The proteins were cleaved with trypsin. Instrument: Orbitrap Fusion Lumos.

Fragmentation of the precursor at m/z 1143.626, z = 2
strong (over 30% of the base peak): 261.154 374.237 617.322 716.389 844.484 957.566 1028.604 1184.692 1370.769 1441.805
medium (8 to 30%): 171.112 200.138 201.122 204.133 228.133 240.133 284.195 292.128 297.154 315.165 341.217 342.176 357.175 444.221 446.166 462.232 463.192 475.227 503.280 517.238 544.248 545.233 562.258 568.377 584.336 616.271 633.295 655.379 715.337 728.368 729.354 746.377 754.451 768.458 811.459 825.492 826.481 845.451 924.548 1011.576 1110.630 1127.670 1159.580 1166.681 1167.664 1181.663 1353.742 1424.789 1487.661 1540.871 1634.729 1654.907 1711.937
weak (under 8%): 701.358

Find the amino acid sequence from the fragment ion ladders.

The precursor ion at m/z 1143.626 carries charge 2+, so its neutral mass is 2285.237 Da.

y ladder as read from the C-terminus, with water plus a proton (19.018) as the base:
y2 204.133: +185.115 = possibly G + K
y3 261.154: +57.021 = G
y4 374.237: +113.083 = L/I
y5 503.280: +129.043 = E
y6 617.322: +114.042 = N
y7 716.389: +99.067 = V
y8 844.484: +128.095 = K
y9 957.566: +113.082 = L/I
y10 1028.604: +71.038 = A
y11 1127.670: +99.066 = V
y12 1184.692: +57.022 = G
y13 1370.769: +186.077 = W
y14 1441.805: +71.036 = A
y15 1540.871: +99.066 = V
y16 1654.907: +114.036 = N
y17 1711.937: +57.030 = G
The gap from the last y ion to the whole peptide (MH+) is 574.31, which corresponds to an unread stretch

Beginning at a proton (1.007), read the b ions from the N-terminus:
b2 171.112: +170.105 = possibly A + V, or G + L/I
b3 284.195: +113.083 = L/I
b ion 746.377: +462.182 = an unread stretch
b ion 845.451: +99.074 = V
b ion 1159.580: +314.129 = possibly Q + W

From b 284.195, y 1711.937 and the neutral mass: 291.12 = possibly Q + Y

Combined: {170.105}L{291.12}GNVAWGVALKVNELG{185.115}. These steps give only the mass of each gap. Each L may be isoleucine.

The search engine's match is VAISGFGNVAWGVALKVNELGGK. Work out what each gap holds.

170.105 = VA (calculated 170.106)
291.12 = SGF (calculated 291.122)
185.115 = GK (calculated 185.116)
Peptide mass: 2285.253 Da (calculated).

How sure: very high, 99%
Explained peaks:
* 204.133 = y2
* 261.154 = y3
* 374.237 = y4
* 503.280 = y5
* 617.322 = y6
* 716.389 = y7
* 844.484 = y8
* 957.566 = y9
* 1028.604 = y10
* 1127.670 = y11
* 1184.692 = y12
* 1370.769 = y13
* 1441.805 = y14
* 1540.871 = y15
* 1654.907 = y16
* 1711.937 = y17
* 171.112 = b2
* 284.195 = b3
* 746.377 = b8
* 845.451 = b9
* 1159.580 = b12
* 1011.576 = y10-NH3
* 1166.681 = y12-H2O
* 1167.664 = y12-NH3
* 584.336 = y12-NH3^2
* 1353.742 = y13-NH3
* 1424.789 = y14-NH3
* 728.368 = b8-H2O
* 729.354 = b8-NH3
* 201.122 = int IS
* 228.133 = int GVA
* 292.128 = int SGF
* 341.217 = int GVAL
* 342.176 = int GNVA
* 357.175 = int NEL